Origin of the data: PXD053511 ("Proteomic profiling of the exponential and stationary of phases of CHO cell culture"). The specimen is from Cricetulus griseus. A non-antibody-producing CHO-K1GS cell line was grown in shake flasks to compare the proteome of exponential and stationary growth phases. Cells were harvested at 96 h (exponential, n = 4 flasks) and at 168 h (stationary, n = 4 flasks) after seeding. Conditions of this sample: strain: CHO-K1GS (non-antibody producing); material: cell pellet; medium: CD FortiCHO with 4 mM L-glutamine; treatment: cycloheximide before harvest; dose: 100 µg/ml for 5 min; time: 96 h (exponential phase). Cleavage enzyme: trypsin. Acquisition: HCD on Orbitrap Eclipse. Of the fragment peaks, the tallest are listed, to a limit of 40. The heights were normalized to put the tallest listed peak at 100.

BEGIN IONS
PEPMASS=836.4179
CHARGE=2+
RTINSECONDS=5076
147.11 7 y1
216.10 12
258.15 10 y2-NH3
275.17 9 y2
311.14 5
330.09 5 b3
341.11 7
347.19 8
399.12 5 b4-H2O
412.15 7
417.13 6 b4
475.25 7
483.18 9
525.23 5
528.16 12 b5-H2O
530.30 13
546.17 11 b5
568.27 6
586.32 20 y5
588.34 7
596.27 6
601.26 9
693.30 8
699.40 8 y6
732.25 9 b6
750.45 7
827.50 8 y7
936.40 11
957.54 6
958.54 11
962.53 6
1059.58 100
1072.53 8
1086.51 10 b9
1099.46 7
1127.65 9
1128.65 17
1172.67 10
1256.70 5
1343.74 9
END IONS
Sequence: (ac)-GDDSEWLKLPVDQK 0.99
Modified residues: acetylation on the N-terminus; Molecular formula: C74H114N18O26; Precursor error: +3.6 ppm; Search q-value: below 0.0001; Protein match: Cytoskeleton-associated protein 5 (Ckap5, A0A8C2M2M6); Position in protein: 2-15; Protein's organism: Cricetulus griseus; Precursor neutral mass: 1670.821 Da